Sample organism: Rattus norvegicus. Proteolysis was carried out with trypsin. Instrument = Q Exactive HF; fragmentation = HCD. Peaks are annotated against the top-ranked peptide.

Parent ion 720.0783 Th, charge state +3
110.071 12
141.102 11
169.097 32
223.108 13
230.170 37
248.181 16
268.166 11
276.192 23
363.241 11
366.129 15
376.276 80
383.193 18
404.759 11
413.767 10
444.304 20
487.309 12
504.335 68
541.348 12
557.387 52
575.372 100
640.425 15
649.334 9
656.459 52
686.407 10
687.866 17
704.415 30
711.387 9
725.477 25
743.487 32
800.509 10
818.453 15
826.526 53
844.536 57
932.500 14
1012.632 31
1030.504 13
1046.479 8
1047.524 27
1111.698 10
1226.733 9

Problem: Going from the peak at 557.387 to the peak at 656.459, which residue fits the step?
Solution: The gap equals 99.072 and corresponds to valine (V), which has a residue mass of 99.068.

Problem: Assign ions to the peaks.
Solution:
376.276: y1 +K[+229.1629]
504.335: y2 +Q
575.372: y3 +A
704.415: y4 +E
818.453: y5 +N
932.500: y6 +N
1047.524: y7 +D
444.304: b2 +[+229.1629]-TL
557.387: b3 +L
656.459: b4 +V
743.487: b5 +S
844.536: b6 +T
1012.632: b8 +PA
1111.698: b9 +V
1226.733: b10 +D
487.309: y2-NH3
686.407: y4-H2O
1030.504: y7-NH3
649.334: y10-NH3 2+
725.477: b5-H2O
826.526: b6-H2O
141.102: int PA-CO
169.097: int PA
268.166: int PAV
383.193: int PAVD
230.170: tag ion

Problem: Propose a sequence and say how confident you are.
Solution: [+229.1629]-TLLVSTPAVDNNEAQK[+229.1629]
ID confidence: firm

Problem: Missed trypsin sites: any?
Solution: The peptide contains none.